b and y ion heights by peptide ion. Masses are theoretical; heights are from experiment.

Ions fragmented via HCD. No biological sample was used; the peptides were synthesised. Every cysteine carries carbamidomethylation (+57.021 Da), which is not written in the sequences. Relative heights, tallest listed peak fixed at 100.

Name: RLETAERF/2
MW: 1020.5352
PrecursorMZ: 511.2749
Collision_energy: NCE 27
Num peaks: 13
166.086 23 y1
270.192 7 b2
322.187 48 y2
399.235 34 b3
428.735 100 b7^2
433.224 5 y7^2
500.283 11 b4
522.267 5 y4
571.320 27 b5
623.315 32 y5
700.362 61 b6
752.357 16 y6
865.441 32 y7

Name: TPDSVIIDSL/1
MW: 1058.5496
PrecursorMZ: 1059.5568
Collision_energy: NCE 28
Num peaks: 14
199.108 3 b2
219.134 2 y2
314.135 8 b3
334.161 2 y3
401.167 22 b4
447.245 2 y4
500.235 89 b5
560.329 6 y5
613.319 100 b6
659.397 1 y6
726.403 32 b7
841.430 32 b8
928.462 8 b9
958.509 2 y9

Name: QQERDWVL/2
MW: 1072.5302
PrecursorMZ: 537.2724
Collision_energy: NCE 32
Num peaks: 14
132.102 81 y1
231.170 20 y2
257.124 6 b2
271.638 3 b4^2
329.151 13 b5^2
422.191 20 b6^2
471.725 25 b7^2
542.268 7 b4
657.295 65 b5
688.378 13 y5
817.420 46 y6
843.374 100 b6
942.443 36 b7
945.479 17 y7

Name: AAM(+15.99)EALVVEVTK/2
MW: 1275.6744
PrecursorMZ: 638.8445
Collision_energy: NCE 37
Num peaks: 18
143.081 43 b2
147.113 44 y1
248.160 100 y2
290.117 46 b3
347.229 67 y3
419.159 38 b4
476.271 74 y4
490.197 19 b5
494.290 9 y9^2
567.807 2 y10^2
575.340 97 y5
603.281 8 b6
674.408 77 y6
702.349 4 b7
787.492 80 y7
858.529 61 y8
987.572 44 y9
1134.608 2 y10

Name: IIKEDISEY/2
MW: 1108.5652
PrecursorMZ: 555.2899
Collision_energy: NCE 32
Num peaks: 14
182.081 100 y1
227.175 12 b2
300.174 1 b5^2
311.124 4 y2
355.270 2 b3
398.156 4 y3
400.232 1 b7^2
484.313 8 b4
599.340 29 b5
712.424 13 b6
799.456 13 b7
883.404 44 y7
928.499 10 b8
996.488 12 y8

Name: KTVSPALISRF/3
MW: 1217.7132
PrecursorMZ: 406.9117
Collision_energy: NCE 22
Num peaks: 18
166.086 9 y1
257.155 10 b5^2
261.655 17 y4^2
292.674 4 b6^2
318.197 11 y5^2
322.187 3 y2
329.218 1 b3
349.216 2 b7^2
402.242 4 y7^2
409.219 80 y3
416.250 24 b4
513.303 2 b5
522.303 100 y4
527.324 1 b10^2
584.340 82 b6
635.388 38 y5
697.424 31 b7
706.425 5 y6

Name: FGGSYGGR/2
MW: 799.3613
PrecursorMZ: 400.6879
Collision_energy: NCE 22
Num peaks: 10
205.097 36 b2
232.140 1 y2
262.119 9 b3
289.162 14 y3
298.643 1 y6^2
349.151 5 b4
452.225 23 y4
539.257 14 y5
596.279 70 y6
653.300 100 y7

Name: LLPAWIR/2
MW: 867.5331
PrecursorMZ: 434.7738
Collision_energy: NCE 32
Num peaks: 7
175.119 9 y1
227.175 8 b2
288.203 4 y2
321.690 63 y5^2
474.282 35 y3
545.319 46 y4
642.372 100 y5

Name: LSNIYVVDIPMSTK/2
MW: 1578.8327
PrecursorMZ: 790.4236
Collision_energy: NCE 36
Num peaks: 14
147.113 6 y1
201.123 9 b2
248.160 3 y2
315.166 34 b3
335.193 19 y3
428.250 6 b4
466.233 4 y4
563.286 100 y5
591.314 2 b5
676.370 19 y6
791.397 12 y7
890.465 15 y8
989.534 9 y9
1152.597 15 y10

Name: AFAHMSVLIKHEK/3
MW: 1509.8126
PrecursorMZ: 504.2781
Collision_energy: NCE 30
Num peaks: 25
147.113 22 y1
219.113 48 b2
276.155 4 y2
290.150 4 b3
327.700 15 y5^2
384.242 11 y6^2
413.214 52 y3
427.209 11 b4
477.293 4 y8^2
541.309 48 y4
542.813 26 y9^2
558.249 11 b5
611.342 63 y10^2
645.281 22 b6
646.861 100 y11^2
654.393 44 y5
682.861 11 b12^2
720.395 22 y12^2
744.350 30 b7
767.477 26 y6
857.434 19 b8
866.546 7 y7
953.578 26 y8
970.518 7 b9
1084.618 22 y9

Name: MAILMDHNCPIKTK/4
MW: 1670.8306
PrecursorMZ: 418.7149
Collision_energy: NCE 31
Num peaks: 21
147.113 23 y1
203.085 21 b2
248.160 41 y2
316.169 6 b3
333.180 5 y8^3
376.255 20 y3
415.202 2 y10^3
430.737 2 y7^2
452.897 6 y11^3
489.340 3 y4
499.266 42 y8^2
514.271 2 y13^3
556.779 32 y9^2
586.392 26 y5
622.300 68 y10^2
678.842 100 y11^2
735.384 2 y12^2
746.423 10 y6
860.466 18 y7
997.525 3 y8
1112.552 8 y9

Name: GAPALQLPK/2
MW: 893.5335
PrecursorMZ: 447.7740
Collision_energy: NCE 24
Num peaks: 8
129.066 2 b2
244.166 3 y2
383.745 100 y7^2
410.240 1 b5
485.308 1 y4
598.392 6 y5
669.429 6 y6
766.482 8 y7

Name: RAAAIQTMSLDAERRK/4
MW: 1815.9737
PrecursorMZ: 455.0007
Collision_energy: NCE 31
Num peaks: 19
147.113 7 y1
230.161 3 y3^2
242.156 3 b5^2
299.183 6 b3
306.185 2 b6^2
330.201 19 y5^2
356.709 2 b7^2
370.220 100 b4
387.714 4 y6^2
444.257 6 y7^2
459.315 4 y3
483.304 45 b5
487.773 42 y8^2
553.293 27 y9^2
554.298 5 y15^3
603.817 63 y10^2
611.362 10 b6
667.846 14 y11^2
712.410 3 b7

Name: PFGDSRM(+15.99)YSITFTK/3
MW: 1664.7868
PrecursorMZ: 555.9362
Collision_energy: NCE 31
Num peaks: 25
147.113 30 y1
245.128 23 b2
248.160 34 y2
302.150 4 b3
330.659 2 b6^2
395.229 13 y3
417.177 19 b4
485.708 2 b8^2
496.277 12 y4
529.224 9 b9^2
585.766 4 b10^2
609.361 4 y5
625.316 60 y10^2
636.290 7 b11^2
660.310 2 b6
682.829 4 y11^2
696.393 4 y6
709.824 1 b12^2
711.340 91 y12^2
760.348 1 b13^2
784.874 100 y13^2
859.456 3 y7
1006.491 1 y8
1057.441 2 b9
1170.525 1 b10